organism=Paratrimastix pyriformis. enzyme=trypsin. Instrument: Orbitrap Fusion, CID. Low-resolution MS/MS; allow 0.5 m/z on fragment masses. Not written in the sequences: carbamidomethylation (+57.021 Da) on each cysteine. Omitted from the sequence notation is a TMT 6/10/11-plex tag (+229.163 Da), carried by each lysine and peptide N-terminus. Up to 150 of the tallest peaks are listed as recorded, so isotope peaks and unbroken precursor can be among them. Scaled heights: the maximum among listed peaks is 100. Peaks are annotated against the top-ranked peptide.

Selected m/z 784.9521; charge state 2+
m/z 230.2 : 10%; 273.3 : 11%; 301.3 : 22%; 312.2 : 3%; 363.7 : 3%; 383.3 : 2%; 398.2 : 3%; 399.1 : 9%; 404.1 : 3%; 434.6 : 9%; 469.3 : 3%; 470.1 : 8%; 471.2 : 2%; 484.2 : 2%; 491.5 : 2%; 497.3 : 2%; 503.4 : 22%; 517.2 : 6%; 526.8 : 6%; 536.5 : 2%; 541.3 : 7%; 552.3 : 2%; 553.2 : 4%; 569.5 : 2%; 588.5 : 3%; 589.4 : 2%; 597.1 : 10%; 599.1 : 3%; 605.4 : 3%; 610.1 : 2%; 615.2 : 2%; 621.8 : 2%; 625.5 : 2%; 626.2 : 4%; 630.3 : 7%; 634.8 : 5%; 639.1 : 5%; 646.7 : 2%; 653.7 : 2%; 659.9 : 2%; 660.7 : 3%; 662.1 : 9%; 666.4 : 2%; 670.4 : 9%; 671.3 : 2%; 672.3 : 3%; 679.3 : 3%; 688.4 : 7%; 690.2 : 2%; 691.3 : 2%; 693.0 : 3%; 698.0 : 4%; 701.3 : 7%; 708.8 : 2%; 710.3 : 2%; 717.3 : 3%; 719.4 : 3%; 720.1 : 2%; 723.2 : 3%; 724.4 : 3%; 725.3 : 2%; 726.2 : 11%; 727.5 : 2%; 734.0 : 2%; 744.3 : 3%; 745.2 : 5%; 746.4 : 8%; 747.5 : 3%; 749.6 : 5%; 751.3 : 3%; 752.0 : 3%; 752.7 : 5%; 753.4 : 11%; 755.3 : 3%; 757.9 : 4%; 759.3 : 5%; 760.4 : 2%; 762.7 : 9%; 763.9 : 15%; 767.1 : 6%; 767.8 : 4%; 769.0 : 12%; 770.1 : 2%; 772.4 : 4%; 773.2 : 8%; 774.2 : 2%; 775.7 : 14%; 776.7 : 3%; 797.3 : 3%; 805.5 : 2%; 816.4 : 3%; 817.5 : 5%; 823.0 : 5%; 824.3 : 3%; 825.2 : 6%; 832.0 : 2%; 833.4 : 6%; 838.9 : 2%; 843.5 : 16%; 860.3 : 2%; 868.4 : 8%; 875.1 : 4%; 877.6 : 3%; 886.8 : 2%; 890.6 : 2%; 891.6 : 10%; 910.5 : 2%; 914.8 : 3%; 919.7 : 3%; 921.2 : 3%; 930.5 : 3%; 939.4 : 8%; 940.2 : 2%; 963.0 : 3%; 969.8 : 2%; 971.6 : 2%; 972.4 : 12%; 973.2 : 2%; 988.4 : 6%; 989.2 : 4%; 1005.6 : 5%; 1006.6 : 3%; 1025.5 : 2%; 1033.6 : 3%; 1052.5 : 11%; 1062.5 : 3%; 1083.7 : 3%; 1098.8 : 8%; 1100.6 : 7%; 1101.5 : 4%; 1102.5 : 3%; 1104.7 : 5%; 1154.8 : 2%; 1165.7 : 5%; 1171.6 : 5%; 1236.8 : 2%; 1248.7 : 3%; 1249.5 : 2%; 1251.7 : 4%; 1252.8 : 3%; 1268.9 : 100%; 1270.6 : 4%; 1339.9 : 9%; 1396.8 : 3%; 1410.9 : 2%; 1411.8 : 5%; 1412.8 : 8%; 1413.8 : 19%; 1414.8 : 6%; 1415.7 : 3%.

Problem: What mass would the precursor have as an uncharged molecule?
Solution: 1567.890 Da, the result of (m/z minus 1.00728) times 2.

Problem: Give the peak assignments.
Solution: 273.3 (a1); 301.3 (b1); 398.2 (b2); 404.1 (y4); 469.3 (b3); 517.2 (y5); 597.1 (b4); 630.3 (y6); 701.3 (y7); 726.2 (b5); 772.4 (y8); 775.7 (p-H2O²⁺); 797.3 (b6); 843.5 (y9); 868.4 (b7); 939.4 (b8); 972.4 (y10); 1052.5 (b9); 1165.7 (b10); 1171.6 (y12); 1268.9 (y13)

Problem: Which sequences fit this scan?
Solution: APAQEAAAILAGTR (high)

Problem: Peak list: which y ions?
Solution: y4, y5, y6, y7, y8, y9, y10, y12 and y13.

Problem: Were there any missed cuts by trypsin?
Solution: No missed sites.

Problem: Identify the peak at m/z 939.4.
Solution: The identity of the m/z 939.4 peak is b8: the first 8 residues (APAQEAAA), charge 1+.

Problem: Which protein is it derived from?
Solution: Linear gramicidin synthase subunit C (PAPYR_2616, A0ABQ8UQN4), residues 11828 to 11841.